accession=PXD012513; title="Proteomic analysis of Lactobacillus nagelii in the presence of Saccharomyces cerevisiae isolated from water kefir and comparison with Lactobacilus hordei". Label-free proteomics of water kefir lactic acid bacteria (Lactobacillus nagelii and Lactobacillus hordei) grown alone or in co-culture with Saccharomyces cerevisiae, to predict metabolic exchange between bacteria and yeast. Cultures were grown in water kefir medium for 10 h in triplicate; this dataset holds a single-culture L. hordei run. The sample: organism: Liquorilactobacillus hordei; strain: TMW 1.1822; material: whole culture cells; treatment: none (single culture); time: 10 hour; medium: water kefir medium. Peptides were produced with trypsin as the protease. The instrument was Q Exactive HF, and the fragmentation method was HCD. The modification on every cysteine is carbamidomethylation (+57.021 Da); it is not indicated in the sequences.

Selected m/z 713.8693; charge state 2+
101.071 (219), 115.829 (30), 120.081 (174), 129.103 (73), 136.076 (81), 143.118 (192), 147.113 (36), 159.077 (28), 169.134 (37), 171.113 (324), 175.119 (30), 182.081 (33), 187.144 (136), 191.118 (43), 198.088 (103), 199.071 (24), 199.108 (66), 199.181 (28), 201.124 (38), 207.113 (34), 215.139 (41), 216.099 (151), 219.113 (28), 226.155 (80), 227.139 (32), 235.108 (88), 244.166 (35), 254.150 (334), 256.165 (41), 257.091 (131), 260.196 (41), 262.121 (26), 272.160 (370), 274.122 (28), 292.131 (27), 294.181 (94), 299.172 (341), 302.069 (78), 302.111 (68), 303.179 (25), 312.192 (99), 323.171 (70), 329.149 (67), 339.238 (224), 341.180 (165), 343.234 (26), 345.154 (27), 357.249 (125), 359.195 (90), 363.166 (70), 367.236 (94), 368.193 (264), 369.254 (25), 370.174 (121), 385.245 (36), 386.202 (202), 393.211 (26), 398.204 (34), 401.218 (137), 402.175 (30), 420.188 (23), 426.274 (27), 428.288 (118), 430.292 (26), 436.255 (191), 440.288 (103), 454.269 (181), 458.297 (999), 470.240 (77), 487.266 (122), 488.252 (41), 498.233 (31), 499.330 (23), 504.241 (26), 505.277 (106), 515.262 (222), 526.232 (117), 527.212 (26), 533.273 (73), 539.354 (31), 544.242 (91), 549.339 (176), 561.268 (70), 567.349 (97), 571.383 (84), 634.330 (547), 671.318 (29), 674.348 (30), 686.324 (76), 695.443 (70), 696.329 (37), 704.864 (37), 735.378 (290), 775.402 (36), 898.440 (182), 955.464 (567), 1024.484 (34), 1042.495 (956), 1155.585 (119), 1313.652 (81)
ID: IGTISGYTPSFAGR, almost certain, 99%
Modified residues: none | Precursor mass error: -0.8 ppm | Matched intensity: 49% | Bonds covered: 10 of 13 | Protein match: NlpC/P60 domain-containing protein (BSQ49_02730, A0A3S6QSG0) | Taxon: Liquorilactobacillus hordei | Measured neutral mass: 1425.724 Da
Peak identities: 175.12 (y_1), 303.18 (y_3), 634.33 (y_6), 735.38 (y_7), 368.19 (y_7^2+), 898.44 (y_8), 955.46 (y_9), 1042.50 (y_10), 1155.59 (y_11), 1313.65 (y_13), 171.11 (b_2), 272.16 (b_3), 385.25 (b_4), 1024.48 (y_10-H2O), 254.15 (b_3-H2O), 367.24 (b_4-H2O), 454.27 (b_5-H2O), 674.35 (b_7-H2O), 775.40 (b_8-H2O), 143.12 (a_2), 244.17 (a_3), 357.25 (a_4), 704.86 (prec-H2O^2+), 159.08 (internal GT), 187.14 (internal TI-CO), 191.12 (internal FA-CO), 199.11 (internal TP), 201.12 (internal IS), 207.11 (internal SF-CO), 215.14 (internal TI), 219.11 (internal FA), 235.11 (internal SF), 359.20 (internal GTIS), 363.17 (internal SFAG), 120.08 (immonium F), 136.08 (immonium Y)